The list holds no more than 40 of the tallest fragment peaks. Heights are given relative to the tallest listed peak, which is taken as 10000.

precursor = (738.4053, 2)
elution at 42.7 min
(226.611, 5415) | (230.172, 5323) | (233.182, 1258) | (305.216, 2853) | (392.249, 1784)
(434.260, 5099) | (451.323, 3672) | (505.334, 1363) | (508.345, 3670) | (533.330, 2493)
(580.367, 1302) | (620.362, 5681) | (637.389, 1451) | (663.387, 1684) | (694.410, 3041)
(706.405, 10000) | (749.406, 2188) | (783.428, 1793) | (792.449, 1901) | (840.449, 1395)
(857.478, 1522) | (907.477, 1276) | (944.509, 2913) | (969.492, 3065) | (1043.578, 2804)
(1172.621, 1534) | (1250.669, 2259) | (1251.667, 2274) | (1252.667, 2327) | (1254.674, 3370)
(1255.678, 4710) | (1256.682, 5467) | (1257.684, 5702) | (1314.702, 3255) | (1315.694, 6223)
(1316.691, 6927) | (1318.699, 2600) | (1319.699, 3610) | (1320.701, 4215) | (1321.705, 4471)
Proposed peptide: (+304.21)-SLDEM(+15.99)EK(+304.21)
Match probability: 90%
Could also be: none close
Modified residues: a TMTpro tag on the N-terminus, oxidation on M5 and a TMTpro tag on K7 | Theoretical neutral mass: 1474.7834 Da | Mass error: +8.5 ppm | Cleavages seen: 6 of 6 | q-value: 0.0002 | Protein match: Splicing factor, proline- and glutamine-rich (Sfpq, Q8VIJ6) | Protein positions: 488-494 | Species: Mus musculus | Residues the ladder does not order: none
Fragment ions:
451.323: y1+
580.367: y2+
392.249: b1+
505.334: b2+
620.362: b3+
749.406: b4+
792.449: y4-CH4SO+
907.477: y5-CH4SO+
706.405: parent-CH4SO++
305.216: intact tag

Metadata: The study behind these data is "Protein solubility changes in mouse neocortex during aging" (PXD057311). This one is from Mus musculus. Recorded for this sample: run type: fraction series; material: neocortex; fraction: basic pH fraction 54. For digestion, trypsin was used. MS/MS on Orbitrap Exploris 480, fragmentation by HCD.